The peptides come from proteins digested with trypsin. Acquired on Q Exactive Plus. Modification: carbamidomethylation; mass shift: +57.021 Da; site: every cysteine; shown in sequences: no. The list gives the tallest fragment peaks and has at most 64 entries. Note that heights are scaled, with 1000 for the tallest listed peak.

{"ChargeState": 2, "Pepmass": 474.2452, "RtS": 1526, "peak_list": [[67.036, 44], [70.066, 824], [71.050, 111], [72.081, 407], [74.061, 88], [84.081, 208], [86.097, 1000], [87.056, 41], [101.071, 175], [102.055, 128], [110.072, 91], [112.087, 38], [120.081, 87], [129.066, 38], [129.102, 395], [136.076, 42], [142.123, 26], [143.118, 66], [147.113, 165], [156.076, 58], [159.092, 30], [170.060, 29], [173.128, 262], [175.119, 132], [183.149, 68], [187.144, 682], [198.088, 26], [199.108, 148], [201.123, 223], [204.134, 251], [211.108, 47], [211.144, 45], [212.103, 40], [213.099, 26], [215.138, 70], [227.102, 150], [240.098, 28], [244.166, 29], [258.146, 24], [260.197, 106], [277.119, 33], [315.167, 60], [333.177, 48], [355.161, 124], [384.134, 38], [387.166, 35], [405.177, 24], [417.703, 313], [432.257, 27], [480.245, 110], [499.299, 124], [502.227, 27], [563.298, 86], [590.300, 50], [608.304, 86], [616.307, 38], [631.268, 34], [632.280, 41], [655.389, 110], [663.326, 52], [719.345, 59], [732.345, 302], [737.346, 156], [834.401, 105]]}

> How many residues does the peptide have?
8 amino acid residues.

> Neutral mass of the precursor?
Evaluating 2 × (m/z − 1.00728) gives 946.476 Da.

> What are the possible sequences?
LPEQFEGK (prob. 0.99)

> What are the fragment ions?
* 86.097 = imm L/I
* 70.066 = imm P
* 129.102 = y1-H2O
* 417.703 = y7^2
* 204.134 = y2
* 84.081 = imm K-NH3
* 101.071 = imm Q
* 147.113 = y1
* 737.346 = y6
* 227.102 = int(PE)
* 199.108 = int(PE-CO)
* 102.055 = imm E
* 355.161 = int(PEQ)
* 480.245 = y4
* 834.401 = y7
* 120.081 = imm F
* 608.304 = y5
* 183.149 = a2
* 315.167 = y3-H2O
* 333.177 = y3
* 211.144 = b2
* 387.166 = int(EQF-H2O)
* 631.268 = int(PEQFE)
* 277.119 = int(FE)
* 502.227 = int(PEQF)
* 405.177 = int(EQF)

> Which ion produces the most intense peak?
m/z 86.097: imm L/I, the immonium ion of leucine or isoleucine.

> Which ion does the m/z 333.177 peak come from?
The peak at m/z 333.177 is the ion y3, which here means the last 3 residues (EGK), charge 1+.